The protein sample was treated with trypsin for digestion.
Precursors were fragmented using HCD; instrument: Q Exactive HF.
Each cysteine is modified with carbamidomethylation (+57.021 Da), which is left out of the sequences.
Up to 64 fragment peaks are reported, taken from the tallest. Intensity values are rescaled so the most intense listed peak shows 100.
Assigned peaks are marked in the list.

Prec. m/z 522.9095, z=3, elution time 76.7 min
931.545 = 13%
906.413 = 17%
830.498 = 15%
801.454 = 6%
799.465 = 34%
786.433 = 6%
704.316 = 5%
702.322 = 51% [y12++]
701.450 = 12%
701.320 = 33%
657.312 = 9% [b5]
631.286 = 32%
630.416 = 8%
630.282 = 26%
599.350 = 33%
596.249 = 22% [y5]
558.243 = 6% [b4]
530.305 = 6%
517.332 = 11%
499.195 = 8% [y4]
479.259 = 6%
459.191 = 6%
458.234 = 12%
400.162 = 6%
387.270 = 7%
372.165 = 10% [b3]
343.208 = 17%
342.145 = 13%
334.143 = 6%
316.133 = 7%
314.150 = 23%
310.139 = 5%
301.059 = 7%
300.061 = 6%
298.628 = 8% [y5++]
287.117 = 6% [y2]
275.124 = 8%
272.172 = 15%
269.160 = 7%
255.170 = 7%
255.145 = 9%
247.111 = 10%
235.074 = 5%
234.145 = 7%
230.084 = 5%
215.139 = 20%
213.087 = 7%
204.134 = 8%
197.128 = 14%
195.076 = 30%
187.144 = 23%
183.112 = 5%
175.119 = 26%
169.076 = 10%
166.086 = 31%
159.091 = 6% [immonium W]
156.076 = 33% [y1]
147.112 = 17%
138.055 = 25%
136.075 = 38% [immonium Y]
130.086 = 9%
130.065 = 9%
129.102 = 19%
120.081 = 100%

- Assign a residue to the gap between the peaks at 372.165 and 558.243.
  Gap of 186.078 observed, consistent with residue mass 186.079 for tryptophan (W).

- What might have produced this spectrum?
  1. YAHWVVSQPPDMH, 99%

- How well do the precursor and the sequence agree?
  The expected m/z is 522.9101, making the error -1.2 ppm.

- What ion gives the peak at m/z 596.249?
  Assignment for m/z 596.249: y5, i.e. the last 5 residues (PPDMH), charge 1+.

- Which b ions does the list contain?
  b3, b4 and b5.